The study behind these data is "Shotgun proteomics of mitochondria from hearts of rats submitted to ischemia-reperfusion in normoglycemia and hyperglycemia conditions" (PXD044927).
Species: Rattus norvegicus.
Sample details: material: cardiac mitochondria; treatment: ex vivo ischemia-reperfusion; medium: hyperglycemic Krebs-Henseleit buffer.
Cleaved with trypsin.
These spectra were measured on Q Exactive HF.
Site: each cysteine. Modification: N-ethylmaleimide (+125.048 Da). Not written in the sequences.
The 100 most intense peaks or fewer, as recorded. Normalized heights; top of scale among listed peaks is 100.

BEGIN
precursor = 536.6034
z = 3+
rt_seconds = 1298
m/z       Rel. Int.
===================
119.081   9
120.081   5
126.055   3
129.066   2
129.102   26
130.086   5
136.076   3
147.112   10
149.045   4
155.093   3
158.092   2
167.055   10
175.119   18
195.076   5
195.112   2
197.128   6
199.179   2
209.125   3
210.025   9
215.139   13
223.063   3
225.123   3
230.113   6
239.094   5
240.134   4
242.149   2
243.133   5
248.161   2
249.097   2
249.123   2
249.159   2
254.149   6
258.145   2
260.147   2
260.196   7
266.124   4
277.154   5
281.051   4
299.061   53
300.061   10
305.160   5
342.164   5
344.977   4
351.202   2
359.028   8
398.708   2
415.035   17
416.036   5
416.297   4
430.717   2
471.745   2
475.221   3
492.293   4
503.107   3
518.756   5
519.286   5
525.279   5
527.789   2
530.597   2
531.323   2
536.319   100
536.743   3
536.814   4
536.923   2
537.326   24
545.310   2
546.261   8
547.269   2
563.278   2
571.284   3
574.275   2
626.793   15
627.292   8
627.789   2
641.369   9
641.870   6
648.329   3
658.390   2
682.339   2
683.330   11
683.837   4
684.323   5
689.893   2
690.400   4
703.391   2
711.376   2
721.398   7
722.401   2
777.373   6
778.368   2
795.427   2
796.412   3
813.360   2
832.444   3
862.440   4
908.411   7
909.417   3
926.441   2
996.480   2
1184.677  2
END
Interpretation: ELISEKMEETKDR (confident)
PTMs: none; Formula: C66H114N18O26S; Calculated monoisotopic mass: 1606.7872 Da; Precursor error: +0.7 ppm; Explained intensity: 19%; Bonds covered: 8 of 12; Protein: Protein FAM210A (Fam210a, Q5XIJ4); Location: 242-254; Organism: Rattus norvegicus; Residues whose order the peaks leave open: E1-L2, S4-E5, T10-D12
Assignments: y_1+ 175.119, y_4+ 519.286, y_4++ 260.147, y_5+ 648.329, y_6+ 777.373, y_7+ 908.411, y_8++ 518.756, y_10++ 626.793, y_11++ 683.330, b_2+ 243.133, y_1-NH3+ 158.092, y_9-H2O++ 574.275, b_2-H2O+ 225.123, a_2+ 215.139, parent-H2O+++ 530.597, y_10++ isotope 627.292, y_10++ 2nd isotope 627.789, y_11++ isotope 683.837, y_7+ isotope 909.417